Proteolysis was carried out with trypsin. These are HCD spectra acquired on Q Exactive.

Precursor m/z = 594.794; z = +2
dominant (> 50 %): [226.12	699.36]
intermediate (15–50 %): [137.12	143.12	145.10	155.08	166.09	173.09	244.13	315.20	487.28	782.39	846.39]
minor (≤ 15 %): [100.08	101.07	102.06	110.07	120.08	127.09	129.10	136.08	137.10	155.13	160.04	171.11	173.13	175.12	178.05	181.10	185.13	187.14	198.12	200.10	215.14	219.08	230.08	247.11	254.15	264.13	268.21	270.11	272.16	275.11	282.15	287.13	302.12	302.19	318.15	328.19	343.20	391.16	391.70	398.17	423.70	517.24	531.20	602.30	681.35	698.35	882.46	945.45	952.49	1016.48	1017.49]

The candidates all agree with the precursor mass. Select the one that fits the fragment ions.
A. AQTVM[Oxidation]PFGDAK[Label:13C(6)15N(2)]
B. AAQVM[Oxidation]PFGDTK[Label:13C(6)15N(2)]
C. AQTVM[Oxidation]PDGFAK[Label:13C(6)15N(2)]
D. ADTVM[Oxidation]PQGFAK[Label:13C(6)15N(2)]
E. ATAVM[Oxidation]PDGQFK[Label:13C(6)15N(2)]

Answer E: ATAVM[Oxidation]PDGQFK[Label:13C(6)15N(2)]. Matched b and y ions stand at 2 for A, 2 for B, 2 for C, 2 for D and 12 for E.

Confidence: high, 99%
Peak annotations: 155.13: y1 +K[Label:13C(6)15N(2)]; 302.19: y2 +F; 487.28: y4 +GQ; 602.30: y5 +D; 699.36: y6 +P; 846.39: y7 +M[Oxidation]; 423.70: y7(2+); 945.45: y8 +V; 1016.48: y9 +A; 173.09: b2 +AT; 244.13: b3 +A; 343.20: b4 +V; 137.12: y1-H2O; 681.35: y6-H2O; 782.39: y7-CH4SO; 391.70: y7-CH4SO(2+); 952.49: y9-CH4SO; 155.08: b2-H2O; 226.12: b3-H2O; 145.10: a2; 315.20: a4; 143.12: int. AV-CO; 171.11: int. AV; 247.11: int. VM[Oxidation]; 254.15: int. TAV-H2O; 270.11: int. PDG; 272.16: int. TAV; 318.15: int. AVM[Oxidation]; 398.17: int. PDGQ; 101.07: imm(Q); 120.08: imm(F)